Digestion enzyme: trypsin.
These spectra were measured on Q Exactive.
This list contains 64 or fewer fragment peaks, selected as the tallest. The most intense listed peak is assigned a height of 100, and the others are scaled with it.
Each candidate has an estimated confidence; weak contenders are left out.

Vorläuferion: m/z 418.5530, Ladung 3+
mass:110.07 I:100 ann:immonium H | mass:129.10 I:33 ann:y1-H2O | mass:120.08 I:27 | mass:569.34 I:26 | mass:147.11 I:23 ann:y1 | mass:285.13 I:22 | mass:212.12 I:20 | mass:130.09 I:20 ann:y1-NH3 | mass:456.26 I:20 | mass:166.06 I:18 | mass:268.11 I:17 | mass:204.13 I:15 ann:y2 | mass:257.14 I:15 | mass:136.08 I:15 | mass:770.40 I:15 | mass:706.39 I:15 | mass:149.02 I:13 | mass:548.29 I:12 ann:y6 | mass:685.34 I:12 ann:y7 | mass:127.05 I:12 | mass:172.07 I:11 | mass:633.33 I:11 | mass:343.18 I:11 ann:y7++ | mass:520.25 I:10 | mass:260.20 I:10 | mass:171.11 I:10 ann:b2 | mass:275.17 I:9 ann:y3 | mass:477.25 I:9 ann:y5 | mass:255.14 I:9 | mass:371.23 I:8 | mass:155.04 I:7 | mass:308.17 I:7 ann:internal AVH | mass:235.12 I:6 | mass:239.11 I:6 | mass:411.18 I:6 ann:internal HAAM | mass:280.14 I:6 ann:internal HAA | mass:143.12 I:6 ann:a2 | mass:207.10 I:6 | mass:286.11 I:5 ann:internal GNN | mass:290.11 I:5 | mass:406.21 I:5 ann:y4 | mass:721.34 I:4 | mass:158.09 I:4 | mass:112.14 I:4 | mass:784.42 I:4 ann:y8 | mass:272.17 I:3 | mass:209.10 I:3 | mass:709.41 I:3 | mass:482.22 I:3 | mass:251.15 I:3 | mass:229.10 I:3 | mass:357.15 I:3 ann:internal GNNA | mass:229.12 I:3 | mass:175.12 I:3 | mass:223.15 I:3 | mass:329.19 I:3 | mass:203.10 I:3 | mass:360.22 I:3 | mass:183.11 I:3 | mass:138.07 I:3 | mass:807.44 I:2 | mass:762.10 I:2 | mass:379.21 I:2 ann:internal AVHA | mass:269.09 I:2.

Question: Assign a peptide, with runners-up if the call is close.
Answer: LGNNAVHAAMAGK
Posterior probability: 99%
Runners-up: none close

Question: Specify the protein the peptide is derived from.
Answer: ATP-dependent 6-phosphofructokinase (pfkA, A0A1H9E391, Treponema bryantii), residues 380 to 392 (other genes whose proteins hold it: 3).

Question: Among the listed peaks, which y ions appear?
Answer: y1, y2, y3, y4, y5, y6, y7 and y8.

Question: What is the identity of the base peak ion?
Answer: It is immonium H at m/z 110.07: the immonium ion of histidine.